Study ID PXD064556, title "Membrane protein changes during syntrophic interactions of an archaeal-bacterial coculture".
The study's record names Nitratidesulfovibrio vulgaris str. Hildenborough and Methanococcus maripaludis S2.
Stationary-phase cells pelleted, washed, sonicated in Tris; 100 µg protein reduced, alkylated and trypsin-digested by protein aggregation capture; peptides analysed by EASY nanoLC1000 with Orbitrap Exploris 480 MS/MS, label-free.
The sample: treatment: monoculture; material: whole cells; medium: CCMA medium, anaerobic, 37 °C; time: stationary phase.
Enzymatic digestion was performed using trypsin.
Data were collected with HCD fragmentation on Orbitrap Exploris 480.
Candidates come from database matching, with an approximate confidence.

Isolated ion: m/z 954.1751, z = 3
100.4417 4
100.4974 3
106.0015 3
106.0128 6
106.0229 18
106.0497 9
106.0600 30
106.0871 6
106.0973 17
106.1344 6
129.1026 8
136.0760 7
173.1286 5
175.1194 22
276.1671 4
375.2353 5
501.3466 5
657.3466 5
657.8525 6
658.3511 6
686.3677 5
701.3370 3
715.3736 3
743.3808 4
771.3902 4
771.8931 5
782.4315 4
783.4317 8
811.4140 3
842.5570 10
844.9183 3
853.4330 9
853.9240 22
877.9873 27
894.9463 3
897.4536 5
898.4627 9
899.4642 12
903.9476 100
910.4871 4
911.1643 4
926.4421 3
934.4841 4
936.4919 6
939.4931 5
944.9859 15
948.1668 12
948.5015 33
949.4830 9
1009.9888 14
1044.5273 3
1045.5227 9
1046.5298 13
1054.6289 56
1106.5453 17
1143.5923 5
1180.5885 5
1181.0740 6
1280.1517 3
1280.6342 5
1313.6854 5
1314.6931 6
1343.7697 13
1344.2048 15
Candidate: EITTIYRNDGVAMRADPDVIEVVKR (prob. 0.60); alternatively another sequence or form (prob. 0.40)
Precursor neutral mass: 2859.503 Da
Fragment assignments: y1 = 175.1194, y7 = 842.5570, y9 = 1054.6289, y16(2+) = 877.9873, y24(3+) = 911.1643, b9 = 1106.5453, b16(2+) = 903.9476, b18(2+) = 1009.9888, b21(2+) = 1180.5885, y20-NH3(2+) = 1143.5923, b16-H2O(2+) = 894.9463, prec-H2O(3+) = 948.1668, prec-NH3(3+) = 948.5015, Y immonium = 136.0760